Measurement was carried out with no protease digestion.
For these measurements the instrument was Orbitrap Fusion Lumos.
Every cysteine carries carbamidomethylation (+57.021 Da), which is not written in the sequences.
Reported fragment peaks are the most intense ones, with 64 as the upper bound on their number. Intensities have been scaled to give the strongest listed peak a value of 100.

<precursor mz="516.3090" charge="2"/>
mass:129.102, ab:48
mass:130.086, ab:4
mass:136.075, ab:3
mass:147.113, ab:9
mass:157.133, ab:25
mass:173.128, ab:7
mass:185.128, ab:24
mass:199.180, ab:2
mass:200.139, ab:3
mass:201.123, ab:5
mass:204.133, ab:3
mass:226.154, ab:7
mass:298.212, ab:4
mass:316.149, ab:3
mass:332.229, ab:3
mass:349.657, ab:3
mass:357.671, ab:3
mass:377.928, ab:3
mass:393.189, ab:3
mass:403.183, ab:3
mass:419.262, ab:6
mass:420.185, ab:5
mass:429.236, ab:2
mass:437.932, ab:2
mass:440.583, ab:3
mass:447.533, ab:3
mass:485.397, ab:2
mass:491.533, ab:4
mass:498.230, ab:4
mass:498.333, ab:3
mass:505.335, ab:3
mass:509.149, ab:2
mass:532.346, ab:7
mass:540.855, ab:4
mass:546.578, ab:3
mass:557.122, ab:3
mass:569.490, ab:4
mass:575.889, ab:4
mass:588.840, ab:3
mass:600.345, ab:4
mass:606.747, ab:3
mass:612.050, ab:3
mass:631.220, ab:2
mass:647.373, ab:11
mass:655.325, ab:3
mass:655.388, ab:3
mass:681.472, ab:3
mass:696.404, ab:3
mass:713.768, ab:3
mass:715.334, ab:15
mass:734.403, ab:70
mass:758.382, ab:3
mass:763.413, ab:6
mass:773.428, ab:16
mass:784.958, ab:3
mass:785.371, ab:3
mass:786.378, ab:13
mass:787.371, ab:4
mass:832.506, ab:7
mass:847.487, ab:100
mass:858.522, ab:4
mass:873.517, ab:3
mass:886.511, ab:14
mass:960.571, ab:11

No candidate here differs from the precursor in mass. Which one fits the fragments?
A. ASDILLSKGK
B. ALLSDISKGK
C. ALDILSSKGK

ALLSDISKGK, listed as B. Compare the matched b and y ions: 6 for A, 11 for B and 7 for C.

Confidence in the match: 99%
Fragment matches: 847.487 (y8); 734.403 (y7); 129.102 (y1-H2O); 157.133 (a2); 185.128 (b2); 647.373 (y6); 960.571 (y9); 147.113 (y1); 532.346 (y5); 173.128 (int. LS-CO); 419.262 (y4); 201.123 (int. LS); 298.212 (b3); 130.086 (y1-NH3); 316.149 (int. LSD); 403.183 (int. SDIS); 204.133 (y2); 332.229 (y3); 429.236 (int. LLSD)